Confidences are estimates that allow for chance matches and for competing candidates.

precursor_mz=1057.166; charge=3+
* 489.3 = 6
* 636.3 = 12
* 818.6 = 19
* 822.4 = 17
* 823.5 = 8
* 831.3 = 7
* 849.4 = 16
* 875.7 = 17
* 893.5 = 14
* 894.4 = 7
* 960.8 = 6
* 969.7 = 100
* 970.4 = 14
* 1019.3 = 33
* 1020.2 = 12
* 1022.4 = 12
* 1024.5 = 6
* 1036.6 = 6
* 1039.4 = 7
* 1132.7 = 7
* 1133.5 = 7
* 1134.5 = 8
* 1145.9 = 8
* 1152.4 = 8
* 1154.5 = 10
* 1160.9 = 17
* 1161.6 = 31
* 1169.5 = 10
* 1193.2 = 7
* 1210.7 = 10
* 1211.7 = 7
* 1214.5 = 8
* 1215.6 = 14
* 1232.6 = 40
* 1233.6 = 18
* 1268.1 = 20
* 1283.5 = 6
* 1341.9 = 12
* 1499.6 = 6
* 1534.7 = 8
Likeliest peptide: ASDDVFDVGNLVSTNPIQQFEAWFNEAR
Est. probability: 0.99
Could also be: n/a
PTMs: none
Monoisotopic mass: 3168.4789 Da
Intensity explained: 76%
Observed mass: 3168.476 Da
Order not shown by the fragments: A1-V5, F6-D7, N10-L11, S13-T14, P16-Q19, N25-R28
Assignments:
489.3,y4
636.3,y5
818.6,y13++
822.4,y6
823.5,y6 M+1
831.3,b8-H2O
849.4,b8
875.7,y14++
893.5,y7
894.4,y7 M+1
969.7,y16++
1019.3,y17++
1022.4,y8
1132.7,y19++
1133.5,b11
1160.9,y20++
1169.5,y9
1210.7,y21++
1214.5,b12-H2O
1215.6,b12-NH3
1232.6,b12
1233.6,b12 M+1
1268.1,y22++ or b23++
1341.9,y23++
1534.7,b15

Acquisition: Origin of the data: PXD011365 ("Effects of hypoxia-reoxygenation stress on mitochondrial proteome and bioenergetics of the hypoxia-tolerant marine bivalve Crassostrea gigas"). This sample is of Magallana gigas origin. Gill mitochondria isolated; total proteins separated by 1D PAGE and in-gel trypsin digested (LTQ Orbitrap Classic), or phosphoproteins enriched with Pro-Q Diamond, short 1D PAGE cleanup, in-gel digestion, StageTips; C18 nanoLC, data-dependent CID MS/MS on LTQ Orbitrap Velos. Experimental condition: material: gill mitochondria; extract: phosphoprotein-enriched mitochondrial proteins. Proteins were proteolysed with trypsin. Fragments were measured at unit resolution, so match them within 0.5 m/z.